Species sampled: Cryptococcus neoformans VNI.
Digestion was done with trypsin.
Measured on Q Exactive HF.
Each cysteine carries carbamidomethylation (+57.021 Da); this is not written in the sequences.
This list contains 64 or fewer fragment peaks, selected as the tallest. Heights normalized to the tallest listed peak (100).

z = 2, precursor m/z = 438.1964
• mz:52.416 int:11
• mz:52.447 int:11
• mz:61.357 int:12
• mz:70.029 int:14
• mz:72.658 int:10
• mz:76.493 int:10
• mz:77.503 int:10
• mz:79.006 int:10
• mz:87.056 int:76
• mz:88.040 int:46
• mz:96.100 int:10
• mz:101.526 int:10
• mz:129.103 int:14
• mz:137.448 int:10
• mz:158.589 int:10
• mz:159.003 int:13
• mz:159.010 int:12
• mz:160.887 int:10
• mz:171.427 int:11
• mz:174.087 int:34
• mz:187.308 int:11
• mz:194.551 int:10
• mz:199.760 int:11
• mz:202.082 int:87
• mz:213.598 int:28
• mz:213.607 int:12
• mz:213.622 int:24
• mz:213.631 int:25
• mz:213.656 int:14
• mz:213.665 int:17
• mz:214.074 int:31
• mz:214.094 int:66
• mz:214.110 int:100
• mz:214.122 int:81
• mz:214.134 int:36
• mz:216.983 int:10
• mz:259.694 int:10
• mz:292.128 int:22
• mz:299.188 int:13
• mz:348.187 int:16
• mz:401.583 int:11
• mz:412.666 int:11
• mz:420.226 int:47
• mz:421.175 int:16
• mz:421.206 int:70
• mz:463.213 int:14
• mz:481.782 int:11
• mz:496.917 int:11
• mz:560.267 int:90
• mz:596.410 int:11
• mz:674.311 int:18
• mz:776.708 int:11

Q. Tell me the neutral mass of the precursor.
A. Mass (neutral) 874.378 Da, computed as (m/z − 1.00728) × 2.

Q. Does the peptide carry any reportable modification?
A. No, nothing to report.

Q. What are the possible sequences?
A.
1. NSNPDNSK, 0.98

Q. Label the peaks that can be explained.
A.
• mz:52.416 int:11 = n/a
• mz:52.447 int:11 = n/a
• mz:61.357 int:12 = n/a
• mz:70.029 int:14 = n/a
• mz:72.658 int:10 = n/a
• mz:76.493 int:10 = n/a
• mz:77.503 int:10 = n/a
• mz:79.006 int:10 = n/a
• mz:87.056 int:76 = a1
• mz:88.040 int:46 = D immonium
• mz:96.100 int:10 = n/a
• mz:101.526 int:10 = n/a
• mz:129.103 int:14 = y1-H2O
• mz:137.448 int:10 = n/a
• mz:158.589 int:10 = n/a
• mz:159.003 int:13 = n/a
• mz:159.010 int:12 = n/a
• mz:160.887 int:10 = n/a
• mz:171.427 int:11 = n/a
• mz:174.087 int:34 = a2
• mz:187.308 int:11 = n/a
• mz:194.551 int:10 = n/a
• mz:199.760 int:11 = n/a
• mz:202.082 int:87 = b2
• mz:213.598 int:28 = n/a
• mz:213.607 int:12 = n/a
• mz:213.622 int:24 = n/a
• mz:213.631 int:25 = n/a
• mz:213.656 int:14 = n/a
• mz:213.665 int:17 = n/a
• mz:214.074 int:31 = n/a
• mz:214.094 int:66 = n/a
• mz:214.110 int:100 = n/a
• mz:214.122 int:81 = n/a
• mz:214.134 int:36 = n/a
• mz:216.983 int:10 = n/a
• mz:259.694 int:10 = n/a
• mz:292.128 int:22 = n/a
• mz:299.188 int:13 = n/a
• mz:348.187 int:16 = y3
• mz:401.583 int:11 = n/a
• mz:412.666 int:11 = n/a
• mz:420.226 int:47 = n/a
• mz:421.175 int:16 = n/a
• mz:421.206 int:70 = n/a
• mz:463.213 int:14 = y4
• mz:481.782 int:11 = n/a
• mz:496.917 int:11 = n/a
• mz:560.267 int:90 = y5
• mz:596.410 int:11 = n/a
• mz:674.311 int:18 = y6
• mz:776.708 int:11 = n/a

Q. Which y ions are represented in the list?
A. y3, y4, y5 and y6.